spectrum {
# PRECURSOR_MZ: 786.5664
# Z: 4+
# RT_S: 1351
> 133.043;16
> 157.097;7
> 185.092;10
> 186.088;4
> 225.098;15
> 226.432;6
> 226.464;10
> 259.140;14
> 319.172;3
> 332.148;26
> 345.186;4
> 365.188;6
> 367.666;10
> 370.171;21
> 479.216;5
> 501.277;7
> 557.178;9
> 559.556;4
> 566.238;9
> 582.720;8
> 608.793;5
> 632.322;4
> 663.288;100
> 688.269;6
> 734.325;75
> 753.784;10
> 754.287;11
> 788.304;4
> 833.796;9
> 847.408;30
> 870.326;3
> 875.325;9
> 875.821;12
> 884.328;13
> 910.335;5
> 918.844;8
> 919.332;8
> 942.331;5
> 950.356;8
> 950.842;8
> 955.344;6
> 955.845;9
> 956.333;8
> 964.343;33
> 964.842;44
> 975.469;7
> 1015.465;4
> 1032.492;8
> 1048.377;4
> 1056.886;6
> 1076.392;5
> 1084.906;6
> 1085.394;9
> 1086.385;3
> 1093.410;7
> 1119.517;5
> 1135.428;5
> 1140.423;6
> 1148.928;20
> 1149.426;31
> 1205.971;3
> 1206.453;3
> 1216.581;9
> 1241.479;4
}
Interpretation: HSC[Carbamidomethyl]GDGFC[Carbamidomethyl]SRPNMC[Carbamidomethyl]TC[Carbamidomethyl]PSGQIAPSC[Carbamidomethyl]GSR (very strong, 99%)
Formula: C121H191N43O44S6; Matched intensity: 79%; Species: Homo sapiens; Residues the ladder does not order: H1-S2, C3-D5, G6-R10, P11-N12, S24-C25, G26-R28
Fragment annotation:
* 133.043 = imm C(cam)
* 157.097 = internal PS-CO
* 185.092 = internal PS
* 186.088 = internal GQ
* 225.098 = b2
* 319.172 = y3
* 332.148 = y6++
* 367.666 = y7++
* 370.171 = internal PSGQ
* 557.178 = b5
* 566.238 = y5
* 582.720 = b10++
* 608.793 = y12++
* 663.288 = y6
* 688.269 = b12++
* 734.325 = y7
* 753.784 = b13++
* 754.287 = b13++ M+1
* 833.796 = b14++
* 847.408 = y8
* 875.325 = b15-H2O++
* 875.821 = b15-NH3++
* 884.328 = b15++
* 955.344 = b16-H2O++
* 955.845 = b16-H2O++ M+1
* 964.343 = b16++
* 964.842 = b16++ M+1
* 975.469 = y9
* 1015.465 = y10-NH3
* 1032.492 = y10
* 1076.392 = b19-NH3++
* 1084.906 = b19++
* 1119.517 = y11
* 1140.423 = b20-NH3++
* 1148.928 = b20++
* 1149.426 = b20++ M+1
* 1216.581 = y12

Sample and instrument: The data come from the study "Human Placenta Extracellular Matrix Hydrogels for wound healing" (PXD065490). Organism of origin: Homo sapiens. Digest: trypsin. Instrument | Orbitrap Exploris 480.